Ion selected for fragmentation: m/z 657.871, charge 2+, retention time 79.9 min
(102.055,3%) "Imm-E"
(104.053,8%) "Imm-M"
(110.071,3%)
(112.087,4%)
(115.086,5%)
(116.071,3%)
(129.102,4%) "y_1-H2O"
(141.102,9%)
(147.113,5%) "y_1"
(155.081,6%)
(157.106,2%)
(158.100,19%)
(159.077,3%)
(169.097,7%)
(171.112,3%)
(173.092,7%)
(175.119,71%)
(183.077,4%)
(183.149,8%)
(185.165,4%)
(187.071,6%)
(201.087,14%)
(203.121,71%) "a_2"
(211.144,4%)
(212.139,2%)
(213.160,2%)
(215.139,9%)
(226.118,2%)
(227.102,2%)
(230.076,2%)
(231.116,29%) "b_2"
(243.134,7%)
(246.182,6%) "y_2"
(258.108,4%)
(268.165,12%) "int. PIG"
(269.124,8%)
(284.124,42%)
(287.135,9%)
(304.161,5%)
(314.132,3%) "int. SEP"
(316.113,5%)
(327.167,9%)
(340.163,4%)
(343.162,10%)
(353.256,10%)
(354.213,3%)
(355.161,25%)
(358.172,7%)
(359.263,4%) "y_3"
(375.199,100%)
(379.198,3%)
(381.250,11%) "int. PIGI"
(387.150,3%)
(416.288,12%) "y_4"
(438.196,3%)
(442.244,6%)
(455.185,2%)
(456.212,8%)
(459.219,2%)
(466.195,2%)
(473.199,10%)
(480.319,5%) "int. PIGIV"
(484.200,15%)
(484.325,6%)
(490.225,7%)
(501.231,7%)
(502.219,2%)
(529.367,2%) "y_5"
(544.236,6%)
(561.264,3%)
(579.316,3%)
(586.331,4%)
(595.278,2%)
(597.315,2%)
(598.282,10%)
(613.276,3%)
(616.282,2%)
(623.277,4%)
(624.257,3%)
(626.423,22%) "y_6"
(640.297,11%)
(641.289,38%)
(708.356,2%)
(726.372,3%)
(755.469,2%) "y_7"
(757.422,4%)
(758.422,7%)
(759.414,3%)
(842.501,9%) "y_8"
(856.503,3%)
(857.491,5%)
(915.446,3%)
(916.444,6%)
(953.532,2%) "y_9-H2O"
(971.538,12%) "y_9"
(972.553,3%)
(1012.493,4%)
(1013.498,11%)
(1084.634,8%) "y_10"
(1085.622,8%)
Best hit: MVIESEPIGIVK
Conf.: high
Formula: C59H103N13O18S
Calculated monoisotopic mass: 1313.7265 Da
Backbone bonds with an ion: 10 of 11
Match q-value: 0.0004
From protein: HTH domain protein (FQA18_14470, A0A558G883)
Protein positions: 21-32
Organism: Haloferax volcanii
Measured neutral mass: 1313.727 Da

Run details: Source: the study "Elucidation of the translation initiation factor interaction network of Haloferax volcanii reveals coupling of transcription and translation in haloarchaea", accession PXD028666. The sample analysed here came from Haloferax volcanii. Conditions of this sample: material: cytoplasmic extract, nickel affinity eluate; extract: His6-tag co-affinity isolation, tryptic digest. The peptides come from proteins digested with trypsin. Recorded with HCD fragmentation (instrument: LTQ Orbitrap Velos).